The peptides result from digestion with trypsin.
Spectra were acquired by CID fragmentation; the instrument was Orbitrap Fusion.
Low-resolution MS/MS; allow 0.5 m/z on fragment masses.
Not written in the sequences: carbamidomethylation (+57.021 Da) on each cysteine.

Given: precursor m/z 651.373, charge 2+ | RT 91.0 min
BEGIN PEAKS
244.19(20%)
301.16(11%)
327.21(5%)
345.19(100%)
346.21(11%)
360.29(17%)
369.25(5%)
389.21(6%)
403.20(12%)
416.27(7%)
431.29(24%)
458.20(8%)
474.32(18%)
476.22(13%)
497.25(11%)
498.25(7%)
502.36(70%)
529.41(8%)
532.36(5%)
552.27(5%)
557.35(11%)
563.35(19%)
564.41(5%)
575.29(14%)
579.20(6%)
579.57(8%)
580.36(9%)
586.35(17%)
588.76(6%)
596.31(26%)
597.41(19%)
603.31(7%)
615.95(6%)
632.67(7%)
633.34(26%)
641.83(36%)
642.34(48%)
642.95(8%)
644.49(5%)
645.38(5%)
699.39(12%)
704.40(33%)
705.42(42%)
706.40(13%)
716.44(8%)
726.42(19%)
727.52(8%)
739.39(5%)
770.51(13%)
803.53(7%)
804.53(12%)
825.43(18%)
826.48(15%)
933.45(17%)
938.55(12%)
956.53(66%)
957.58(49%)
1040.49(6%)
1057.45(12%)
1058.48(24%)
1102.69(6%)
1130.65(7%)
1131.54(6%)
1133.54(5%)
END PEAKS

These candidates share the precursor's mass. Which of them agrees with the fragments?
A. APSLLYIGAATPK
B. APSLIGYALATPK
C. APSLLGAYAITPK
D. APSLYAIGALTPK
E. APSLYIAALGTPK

D; APSLYAIGALTPK.

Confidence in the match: near certain, 99%
Fragment annotation:
* 244.19 = y2
* 327.21 = y3-18
* 345.19 = y3
* 369.25 = b4
* 458.20 = y4
* 529.41 = y5
* 532.36 = b5
* 575.29 = a6
* 586.35 = y6
* 603.31 = b6
* 615.95 = y12(2+)
* 642.34 = precursor-18(2+)
* 699.39 = y7
* 716.44 = b7
* 770.51 = y8
* 933.45 = y9
* 1040.49 = b11-18
* 1058.48 = b11
* 1133.54 = y11